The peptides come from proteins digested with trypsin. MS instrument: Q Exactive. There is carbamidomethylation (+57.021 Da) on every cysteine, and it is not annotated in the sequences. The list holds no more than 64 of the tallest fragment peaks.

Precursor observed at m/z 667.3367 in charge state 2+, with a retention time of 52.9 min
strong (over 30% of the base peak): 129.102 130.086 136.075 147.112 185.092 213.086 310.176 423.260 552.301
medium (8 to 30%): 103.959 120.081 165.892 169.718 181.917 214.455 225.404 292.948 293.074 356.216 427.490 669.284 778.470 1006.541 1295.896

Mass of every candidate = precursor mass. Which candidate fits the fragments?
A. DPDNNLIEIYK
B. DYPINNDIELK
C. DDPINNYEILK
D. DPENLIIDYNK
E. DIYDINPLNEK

A, peptide DPDNNLIEIYK. b and y ions matched to peaks: 7 for A, 1 for B, 4 for C, 2 for D and 1 for E.

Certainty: 99%
Fragment annotation:
129.102  y(1)-H2O
130.086  y(1)-NH3
136.075  imm Y
147.112  y(1)
185.092  a(2)
213.086  b(2)
310.176  y(2)
356.216  int LIE
423.260  y(3)
552.301  y(4)
669.284  b(6)
778.470  y(6)